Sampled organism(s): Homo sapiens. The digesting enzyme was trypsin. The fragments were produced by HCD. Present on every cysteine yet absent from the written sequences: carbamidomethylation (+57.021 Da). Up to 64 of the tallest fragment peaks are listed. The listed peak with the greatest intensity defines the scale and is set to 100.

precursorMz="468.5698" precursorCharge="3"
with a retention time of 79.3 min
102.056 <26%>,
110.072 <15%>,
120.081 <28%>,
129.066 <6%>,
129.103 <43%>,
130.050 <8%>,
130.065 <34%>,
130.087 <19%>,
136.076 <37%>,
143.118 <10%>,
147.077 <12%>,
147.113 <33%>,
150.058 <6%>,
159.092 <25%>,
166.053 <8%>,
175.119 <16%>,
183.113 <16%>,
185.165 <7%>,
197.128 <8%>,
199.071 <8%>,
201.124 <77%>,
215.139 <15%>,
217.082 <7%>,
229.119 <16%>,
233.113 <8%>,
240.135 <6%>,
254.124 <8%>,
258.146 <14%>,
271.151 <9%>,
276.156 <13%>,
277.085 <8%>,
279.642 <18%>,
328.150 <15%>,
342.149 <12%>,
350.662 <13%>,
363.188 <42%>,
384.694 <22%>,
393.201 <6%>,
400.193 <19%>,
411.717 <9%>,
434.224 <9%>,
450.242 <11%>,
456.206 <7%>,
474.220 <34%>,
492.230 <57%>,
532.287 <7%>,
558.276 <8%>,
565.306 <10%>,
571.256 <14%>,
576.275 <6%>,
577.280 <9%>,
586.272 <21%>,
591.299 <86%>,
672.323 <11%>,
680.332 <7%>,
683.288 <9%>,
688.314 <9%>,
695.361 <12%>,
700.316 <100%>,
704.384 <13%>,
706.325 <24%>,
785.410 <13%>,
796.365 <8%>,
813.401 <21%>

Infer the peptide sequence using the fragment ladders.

With m/z 468.5698 and charge 3+, the precursor has a neutral mass of 1402.688 Da.

The y ladder begins at 19.018 (water plus a proton) and is read from the C-terminus:
y1 147.113: +128.095 = K
y2 276.156: +129.043 = E
y3 363.188: +87.032 = S
y4 492.230: +129.042 = E
y5 591.299: +99.069 = V
y6 704.384: +113.085 = L/I
Mass difference, last y ion to MH+: 699.31 = an unread stretch

b series, reading in from the N-terminus, initial value a proton (1.007):
b2 271.151: +270.144 = a gap, perhaps N + R
b3 400.193: +129.042 = E
b4 586.272: +186.079 = W
b5 700.316: +114.044 = N
b6 813.401: +113.085 = L/I

So far the sequence reads [gap 270.144]EWNLVESEK, with masses in place of the unread parts. Mass does not tell L from I, so L stands for either.

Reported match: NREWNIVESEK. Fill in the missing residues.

Gap 270.144 -> NR (270.144)
Peptide mass: 1402.684 Da (calculated).

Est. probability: 0.99
Peak assignments: 700.316: b5, 591.299: y5, 201.124: int(VE-CO), 492.230: y4, 129.103: y1-H2O, 363.188: y3, 474.220: y4-H2O, 147.113: y1, 102.056: imm E, 159.092: imm W, 813.401: b6, 586.272: b4, 400.193: b3, 130.087: y1-NH3, 229.119: int(VE), 258.146: y2-H2O, 704.384: y6, 785.410: a6, 350.662: b5^2, 276.156: y2, 342.149: b5-NH3^2, 672.323: a5, 683.288: b5-NH3, 271.151: b2, 254.124: b2-NH3, 199.071: int(ES-H2O), 558.276: y9-H2O^2, 217.082: int(ES)